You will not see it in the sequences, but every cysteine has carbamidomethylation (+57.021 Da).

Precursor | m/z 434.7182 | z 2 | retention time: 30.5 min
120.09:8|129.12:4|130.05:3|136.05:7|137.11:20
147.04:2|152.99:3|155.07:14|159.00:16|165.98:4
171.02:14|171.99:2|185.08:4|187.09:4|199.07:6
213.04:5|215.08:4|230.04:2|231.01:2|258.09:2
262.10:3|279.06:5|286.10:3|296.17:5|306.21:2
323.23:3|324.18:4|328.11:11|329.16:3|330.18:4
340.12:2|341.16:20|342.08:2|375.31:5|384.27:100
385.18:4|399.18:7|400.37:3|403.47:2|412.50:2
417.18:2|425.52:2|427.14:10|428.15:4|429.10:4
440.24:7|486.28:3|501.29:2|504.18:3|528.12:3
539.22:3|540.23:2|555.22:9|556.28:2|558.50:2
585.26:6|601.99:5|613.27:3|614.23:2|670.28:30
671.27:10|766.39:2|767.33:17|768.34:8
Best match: TPDDVWK(+8) (near certain, 99%)
Mods: a heavy SILAC label on K7
Elemental formula: C33[13C]6H57N7[15N]2O13
Mass error: +0.1 ppm
Share of listed intensity explained: 64%
Bond coverage: 6 of 6
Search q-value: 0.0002
Species: Saccharomyces cerevisiae
Neutral mass: 867.422 Da
Peaks accounted for: 155.07 = y1 | 341.16 = y2 | 440.24 = y3 | 555.22 = y4 | 670.28 = y5 | 767.33 = y6 | 384.27 = y6(2+) | 199.07 = b2 | 429.10 = b4 | 528.12 = b5 | 137.11 = y1-H2O | 324.18 = y2-NH3 | 296.17 = b3-H2O | 171.02 = a2 | 286.10 = a3 | 159.00 = imm(W) | 556.28 = y4 M+1 | 671.27 = y5 M+1 | 768.34 = y6 M+1

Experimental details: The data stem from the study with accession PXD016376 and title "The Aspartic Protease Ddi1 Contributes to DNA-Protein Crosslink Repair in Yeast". The origin of the sample is Saccharomyces cerevisiae. The study asks whether the conserved aspartic protease Ddi1 helps repair DNA-protein crosslinks in budding yeast. Chromatin from yeast lacking WSS1 and DDI1, complemented with either wild-type DDI1 or the protease-dead ddi1-D220A and treated with hydroxyurea, was compared by SILAC proteomics. Sample details: material: chromatin fraction. The enzyme used for digestion was trypsin. Instrument: Orbitrap Fusion; fragmentation: HCD. The fragment scans are low resolution (about ±0.5 m/z).